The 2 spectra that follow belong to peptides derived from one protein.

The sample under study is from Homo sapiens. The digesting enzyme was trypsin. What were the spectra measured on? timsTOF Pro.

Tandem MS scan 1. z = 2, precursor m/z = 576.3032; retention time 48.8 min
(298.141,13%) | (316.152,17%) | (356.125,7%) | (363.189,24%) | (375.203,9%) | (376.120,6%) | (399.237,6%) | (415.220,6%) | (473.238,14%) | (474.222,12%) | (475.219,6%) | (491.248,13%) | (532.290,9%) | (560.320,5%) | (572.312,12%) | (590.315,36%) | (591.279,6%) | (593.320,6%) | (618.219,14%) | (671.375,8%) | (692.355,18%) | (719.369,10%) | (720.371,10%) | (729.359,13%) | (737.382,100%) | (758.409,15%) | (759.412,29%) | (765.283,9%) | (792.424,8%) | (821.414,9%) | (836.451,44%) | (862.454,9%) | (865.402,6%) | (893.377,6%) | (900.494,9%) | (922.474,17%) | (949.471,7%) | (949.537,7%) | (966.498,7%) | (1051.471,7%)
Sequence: DSLVFVQTDK
Assignment confidence: 99%
Close rivals: n/a
Annotated peaks:
* 363.189 = y3 +TDK
* 491.248 = y4 +Q
* 590.315 = y5 +V
* 737.382 = y6 +F
* 836.451 = y7 +V
* 949.537 = y8 +L
* 316.152 = b3 +DSL
* 415.220 = b4 +V
* 473.238 = y4-H2O
* 474.222 = y4-NH3
* 572.312 = y5-H2O
* 719.369 = y6-H2O
* 298.141 = b3-H2O
* 375.203 = FVQ internal

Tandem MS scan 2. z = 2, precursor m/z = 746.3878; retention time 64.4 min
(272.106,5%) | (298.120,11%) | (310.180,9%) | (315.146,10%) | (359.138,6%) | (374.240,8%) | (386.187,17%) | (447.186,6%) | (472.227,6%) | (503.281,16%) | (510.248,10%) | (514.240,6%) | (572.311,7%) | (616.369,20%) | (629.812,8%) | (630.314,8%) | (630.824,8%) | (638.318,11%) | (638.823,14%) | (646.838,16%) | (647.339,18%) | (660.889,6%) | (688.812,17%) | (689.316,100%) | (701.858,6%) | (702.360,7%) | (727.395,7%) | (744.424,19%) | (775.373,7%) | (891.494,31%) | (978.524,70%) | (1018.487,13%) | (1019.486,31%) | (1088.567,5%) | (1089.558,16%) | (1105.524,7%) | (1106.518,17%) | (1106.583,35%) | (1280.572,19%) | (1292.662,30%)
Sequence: AQWQSFQLEGGLK
Assignment confidence: 99%
Close rivals: n/a
Annotated peaks:
* 374.240 = y4
* 503.281 = y5 +E
* 616.369 = y6 +L
* 744.424 = y7 +Q
* 891.494 = y8 +F
* 978.524 = y9 +S
* 1106.583 = y10 +Q
* 1292.662 = y11 +W
* 646.838 = y11++
* 386.187 = b3 +AQW
* 514.240 = b4 +Q
* 727.395 = y7-NH3
* 1088.567 = y10-H2O
* 1089.558 = y10-NH3
* 638.318 = y11-NH3++
* 701.858 = y12-H2O++
* 315.146 = QW internal
* 638.823 = y11-NH3++ iso1
* 647.339 = y11++ iso1
* 702.360 = y12-H2O++ iso1

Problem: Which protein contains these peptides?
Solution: Alpha-2-macroglobulin (A2M, P01023).

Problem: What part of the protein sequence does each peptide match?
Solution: DSLVFVQTDK (126-135), AQWQSFQLEGGLK (176-188).

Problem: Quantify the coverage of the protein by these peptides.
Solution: 2% of the sequence (23 out of 1474 residues).